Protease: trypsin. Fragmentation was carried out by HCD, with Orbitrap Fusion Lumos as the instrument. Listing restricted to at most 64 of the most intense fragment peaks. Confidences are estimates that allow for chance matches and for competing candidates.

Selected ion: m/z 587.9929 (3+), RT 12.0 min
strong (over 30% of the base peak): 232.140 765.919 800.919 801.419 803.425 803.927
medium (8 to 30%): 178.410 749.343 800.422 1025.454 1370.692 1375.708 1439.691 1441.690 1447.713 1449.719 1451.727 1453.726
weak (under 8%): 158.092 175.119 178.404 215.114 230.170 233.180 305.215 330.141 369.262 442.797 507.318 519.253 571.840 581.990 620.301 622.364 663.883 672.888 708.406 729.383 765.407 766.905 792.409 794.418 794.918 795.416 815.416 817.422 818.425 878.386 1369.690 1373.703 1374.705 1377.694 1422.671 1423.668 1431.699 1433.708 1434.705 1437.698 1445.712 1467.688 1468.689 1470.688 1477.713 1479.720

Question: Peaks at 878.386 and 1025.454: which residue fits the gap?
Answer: The residue matching the gap of 147.068 is phenylalanine (F), residue mass 147.068.

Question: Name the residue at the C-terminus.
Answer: R = arginine.

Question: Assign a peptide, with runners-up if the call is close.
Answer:
- (+304.21)-K(+304.21)FEETTADGR: almost certain

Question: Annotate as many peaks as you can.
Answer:
y1-NH3	158.092
y1	175.119
y2-NH3	215.114
y2	232.140
tag ion	305.215
y3-NH3	330.141
b1++	369.262
b2++	442.797
b3++	507.318
y5	519.253
b4++	571.840
p-H2O+++	581.990
y6	620.301
b5++	622.364
b6-H2O++	663.883
b6++	672.888
b7++	708.406
y7	749.343
b8++	765.919
y8	878.386
y9	1025.454

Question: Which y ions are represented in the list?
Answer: y1, y2, y5, y6, y7, y8 and y9.

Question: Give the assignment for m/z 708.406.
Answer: m/z 708.406 corresponds to b7++, i.e. the first 7 residues (KFEETTA), charge 2+.